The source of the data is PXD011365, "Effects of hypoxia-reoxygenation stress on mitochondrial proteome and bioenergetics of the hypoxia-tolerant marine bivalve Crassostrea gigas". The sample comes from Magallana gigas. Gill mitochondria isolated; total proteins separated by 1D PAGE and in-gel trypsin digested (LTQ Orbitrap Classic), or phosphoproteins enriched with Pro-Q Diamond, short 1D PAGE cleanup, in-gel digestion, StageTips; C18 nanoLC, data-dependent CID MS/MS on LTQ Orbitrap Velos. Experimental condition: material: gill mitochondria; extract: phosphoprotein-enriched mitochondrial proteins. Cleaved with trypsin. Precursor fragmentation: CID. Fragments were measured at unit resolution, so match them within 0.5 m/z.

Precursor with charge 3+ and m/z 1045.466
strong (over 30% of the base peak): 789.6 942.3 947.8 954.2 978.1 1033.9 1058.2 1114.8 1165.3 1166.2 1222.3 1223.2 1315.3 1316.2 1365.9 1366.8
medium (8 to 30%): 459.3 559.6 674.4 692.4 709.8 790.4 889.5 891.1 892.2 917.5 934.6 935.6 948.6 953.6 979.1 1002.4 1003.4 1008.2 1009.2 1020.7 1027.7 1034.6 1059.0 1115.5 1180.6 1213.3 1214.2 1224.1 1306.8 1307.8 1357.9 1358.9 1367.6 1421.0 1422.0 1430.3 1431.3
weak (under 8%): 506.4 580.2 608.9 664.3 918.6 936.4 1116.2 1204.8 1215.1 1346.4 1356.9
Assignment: IYQTWNTLC[Carbamidomethyl]SSSDC[Carbamidomethyl]SDVSIKPSC[Carbamidomethyl]GPGSK
Conf.: near certain
Other possibilities: none found
Mods: carbamidomethylation on C9, carbamidomethylation on C14 and carbamidomethylation on C23
Formula: C130H204N36O48S3
Theoretical neutral mass: 3133.3791 Da
Fragment assignments: y9 917.5; y9^2 459.3; y12^2 608.9; y14^2 709.8; y17^2 891.1; y18^2 934.6; y19^2 978.1; y20^2 1058.2; y21^2 1114.8; y22^2 1165.3; y24^2 1315.3; y25^2 1365.9; y26^3 953.6; b4 506.4; b8 1020.7; b9 1180.6; b7-18 889.5; a5 664.3; b5-18 or y7-18 674.4; b5 or y7 692.4; y8 or y15^2 789.6; y23^2 or b21^2 1222.3; y9 isotope 918.6